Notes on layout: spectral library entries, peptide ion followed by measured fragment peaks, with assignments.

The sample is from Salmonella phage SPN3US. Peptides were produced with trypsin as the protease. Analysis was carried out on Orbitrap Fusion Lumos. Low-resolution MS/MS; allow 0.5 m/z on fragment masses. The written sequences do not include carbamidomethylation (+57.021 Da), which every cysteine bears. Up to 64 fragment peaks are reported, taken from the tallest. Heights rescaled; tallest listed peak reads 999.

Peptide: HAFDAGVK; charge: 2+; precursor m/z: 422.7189
{110.12, 999}
{120.12, 52} <imm F>
{129.19, 458}
{130.17, 513}
{136.13, 79}
{147.17, 596} <y1>
{175.11, 101}
{181.18, 321} <a2>
{185.15, 61}
{199.22, 602}
{209.13, 537} <b2>
{215.14, 97}
{227.15, 114}
{228.17, 67}
{243.26, 65}
{244.11, 239}
{246.16, 338} <y2>
{249.17, 50}
{258.19, 58}
{263.09, 42}
{288.20, 81}
{303.20, 116} <y3>
{310.15, 45}
{315.20, 52}
{334.15, 93}
{338.18, 116} <b3-H2O>
{343.19, 45}
{356.13, 119} <b3>
{357.18, 170} <y4-NH3>
{373.17, 382}
{374.24, 354} <y4>
{375.20, 96} <y4 iso1>
{391.17, 79}
{405.16, 47}
{413.92, 109} <p-H2O++>
{444.20, 56}
{452.15, 59}
{453.13, 50}
{462.17, 127}
{471.16, 237} <b4>
{472.17, 111}
{485.24, 49}
{486.19, 200}
{489.21, 107} <y5>
{503.26, 151}
{514.20, 76} <a5>
{542.15, 66} <b5>
{571.20, 104} <a6>
{581.16, 62} <b6-H2O>
{585.26, 106}
{599.15, 411} <b6>
{600.15, 62} <b6 iso1>
{601.27, 95}
{602.27, 140}
{618.25, 723}
{619.21, 58}
{627.20, 55}
{632.24, 58}
{636.25, 206} <y6>
{670.25, 175} <a7>
{698.26, 95} <b7>
{707.30, 320} <y7>
{731.31, 510}
{732.30, 50}
Posterior probability: 0.99

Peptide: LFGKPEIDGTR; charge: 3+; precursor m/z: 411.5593
{110.08, 35}
{120.14, 432} <imm F>
{121.19, 30}
{129.17, 849}
{130.13, 93}
{136.25, 27}
{141.10, 185}
{147.07, 40}
{157.17, 31}
{158.08, 37}
{159.07, 69}
{162.21, 29}
{169.11, 437}
{170.10, 64}
{175.18, 127} <y1>
{183.23, 31}
{185.20, 29}
{186.13, 410}
{187.11, 56}
{199.12, 101}
{211.23, 33}
{213.19, 32}
{227.13, 131}
{233.18, 195} <a2>
{241.18, 65}
{243.16, 48}
{244.14, 34}
{245.14, 28}
{254.17, 44}
{258.13, 90} <y2-H2O>
{261.16, 28} <b2>
{275.13, 28}
{282.19, 112}
{288.19, 28}
{303.34, 28}
{315.17, 26} <y3-H2O>
{316.17, 31} <y3-NH3>
{333.18, 418} <y3>
{334.20, 42}
{340.19, 51}
{385.29, 45}
{390.18, 35}
{394.26, 381} <y7++>
{431.15, 24} <y4-NH3>
{437.16, 35}
{448.18, 131} <y4>
{449.43, 34}
{455.18, 58}
{458.31, 65} <y8++>
{486.89, 39} <y9++>
{537.26, 169}
{560.31, 70} <y10++>
{561.25, 242} <y5>
{562.22, 46} <y5 iso1>
{636.29, 84}
{672.26, 38}
{690.24, 149} <y6>
{691.25, 52} <y6 iso1>
{709.23, 32}
{723.26, 26}
{769.31, 26}
{770.34, 36}
{787.26, 999} <y7>
{788.24, 210} <y7 iso1>
Posterior probability: 0.99

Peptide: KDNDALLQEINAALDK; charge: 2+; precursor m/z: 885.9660
{120.08, 249}
{129.14, 999} <y1-H2O>
{130.16, 340}
{136.09, 232}
{147.12, 628} <y1>
{169.11, 224}
{173.14, 249}
{175.08, 215}
{183.21, 193}
{185.15, 200}
{186.10, 230}
{200.14, 256}
{201.13, 428}
{226.13, 341} <b2-H2O>
{228.16, 236}
{242.12, 251}
{244.09, 514} <b2>
{257.05, 225}
{258.15, 199}
{262.14, 883} <y2>
{300.23, 192}
{301.15, 240}
{313.14, 203}
{330.22, 311} <a3>
{341.09, 193} <b3-NH3>
{357.16, 261} <y3-H2O>
{358.19, 234}
{371.11, 328}
{375.25, 652} <y3>
{397.28, 204}
{410.17, 196}
{414.19, 220}
{416.16, 254}
{426.14, 244}
{427.12, 231}
{428.19, 299} <y4-H2O or y8-H2O++>
{446.17, 492} <y4>
{456.18, 350} <b4-NH3>
{473.09, 403} <b4>
{485.15, 246}
{517.27, 351} <y5>
{527.20, 298} <b5-NH3>
{544.21, 251} <b5>
{556.43, 192}
{612.27, 191}
{627.36, 259}
{629.28, 291} <a6>
{631.29, 682} <y6>
{640.29, 206} <b6-NH3>
{657.25, 620} <b6>
{663.29, 331} <b12++>
{699.14, 205}
{742.43, 221} <a7>
{744.40, 367} <y7>
{770.32, 518} <b7>
{873.37, 383} <y8>
{876.70, 190}
{877.39, 303} <p-H2O++>
{898.48, 255} <b8>
{984.34, 222}
{1001.41, 531} <y9>
{1027.38, 298} <b9>
{1114.51, 546} <y10>
{1227.69, 266} <y11>
Posterior probability: 0.99